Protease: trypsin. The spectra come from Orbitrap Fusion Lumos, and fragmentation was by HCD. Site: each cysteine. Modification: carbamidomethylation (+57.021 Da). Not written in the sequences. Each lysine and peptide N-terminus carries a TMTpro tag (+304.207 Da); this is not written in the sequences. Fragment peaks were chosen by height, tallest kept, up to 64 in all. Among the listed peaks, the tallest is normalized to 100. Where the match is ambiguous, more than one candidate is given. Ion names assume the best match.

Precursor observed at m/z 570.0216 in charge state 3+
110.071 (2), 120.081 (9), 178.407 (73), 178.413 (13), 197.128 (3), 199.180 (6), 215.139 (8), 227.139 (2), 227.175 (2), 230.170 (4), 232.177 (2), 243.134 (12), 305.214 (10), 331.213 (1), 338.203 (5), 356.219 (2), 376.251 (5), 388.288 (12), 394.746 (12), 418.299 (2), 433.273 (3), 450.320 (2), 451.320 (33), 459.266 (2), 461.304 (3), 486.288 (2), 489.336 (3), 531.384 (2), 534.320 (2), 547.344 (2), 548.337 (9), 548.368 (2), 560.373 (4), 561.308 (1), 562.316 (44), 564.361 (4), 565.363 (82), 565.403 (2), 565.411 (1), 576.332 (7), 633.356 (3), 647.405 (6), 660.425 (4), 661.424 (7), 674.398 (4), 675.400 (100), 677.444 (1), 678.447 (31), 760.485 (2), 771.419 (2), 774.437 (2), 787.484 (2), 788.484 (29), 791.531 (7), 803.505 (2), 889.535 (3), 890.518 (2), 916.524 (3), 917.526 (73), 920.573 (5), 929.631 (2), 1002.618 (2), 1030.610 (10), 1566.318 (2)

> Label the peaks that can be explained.
199.180	II-CO internal
215.139	EI-CO internal
227.175	II internal
243.134	EI internal
305.214	intact tag
331.213	y3-NH3++
356.219	EII internal
376.251	b1
433.273	b2
451.320	y1
534.320	a3
548.337	y2-NH3
562.316	b3
565.363	y2
647.405	a4
661.424	y3-NH3
675.400	b4
678.447	y3
760.485	a5
788.484	b5
791.531	y4
889.535	a6
917.526	b6
920.573	y5
1002.618	a7
1030.610	b7

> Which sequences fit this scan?
AGEIIEIINK, 99%